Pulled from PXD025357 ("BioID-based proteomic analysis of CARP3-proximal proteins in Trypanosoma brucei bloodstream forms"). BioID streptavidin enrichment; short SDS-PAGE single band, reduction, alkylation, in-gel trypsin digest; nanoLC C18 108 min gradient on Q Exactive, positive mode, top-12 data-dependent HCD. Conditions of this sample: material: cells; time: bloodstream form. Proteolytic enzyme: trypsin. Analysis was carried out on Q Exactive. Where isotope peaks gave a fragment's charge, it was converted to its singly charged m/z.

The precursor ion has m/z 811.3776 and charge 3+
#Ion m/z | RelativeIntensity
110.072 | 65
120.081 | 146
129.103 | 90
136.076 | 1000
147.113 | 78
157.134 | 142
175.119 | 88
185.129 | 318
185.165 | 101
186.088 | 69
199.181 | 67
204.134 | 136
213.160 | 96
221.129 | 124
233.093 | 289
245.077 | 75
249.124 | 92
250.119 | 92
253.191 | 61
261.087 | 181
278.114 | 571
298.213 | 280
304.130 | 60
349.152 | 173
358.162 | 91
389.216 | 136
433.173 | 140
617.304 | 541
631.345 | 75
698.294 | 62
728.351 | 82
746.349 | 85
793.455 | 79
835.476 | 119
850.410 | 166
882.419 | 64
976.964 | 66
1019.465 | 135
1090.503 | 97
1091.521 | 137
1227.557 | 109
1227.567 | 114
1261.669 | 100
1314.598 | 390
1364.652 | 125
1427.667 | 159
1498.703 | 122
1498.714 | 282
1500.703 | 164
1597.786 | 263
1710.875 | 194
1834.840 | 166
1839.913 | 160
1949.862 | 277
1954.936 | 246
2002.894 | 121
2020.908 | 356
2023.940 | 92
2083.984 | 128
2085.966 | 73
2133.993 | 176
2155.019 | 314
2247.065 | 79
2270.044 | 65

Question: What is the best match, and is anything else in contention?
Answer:
1) YNAEDELVAISHAC(cam)LEPMGQGK (confidence 99%)

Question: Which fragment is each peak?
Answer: 110.07 imm. H; 129.10 y1-H2O; 136.08 imm. Y; 147.11 y1; 157.13 AI-CO internal; 185.13 AI internal; 185.17 LV-CO internal; 186.09 NA internal; 204.13 y2; 213.16 LV internal; 245.08 ED internal; 250.12 a2; 261.09 b2-NH3; 278.11 b2; 349.15 b3; 358.16 DEL internal; 389.22 y4; 617.30 y6; 746.35 y7; 1019.47 y9; 1090.50 y10; 1227.56 y11; 1314.60 y12; 1427.67 y13; 1498.71 y14; 1597.79 y15; 1710.88 y16; 1839.91 y17; 1954.94 y18; 2083.98 y19; 2155.02 y20

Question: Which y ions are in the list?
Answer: y1, y2, y4, y6, y7, y9, y10, y11, y12, y13, y14, y15, y16, y17, y18, y19 and y20.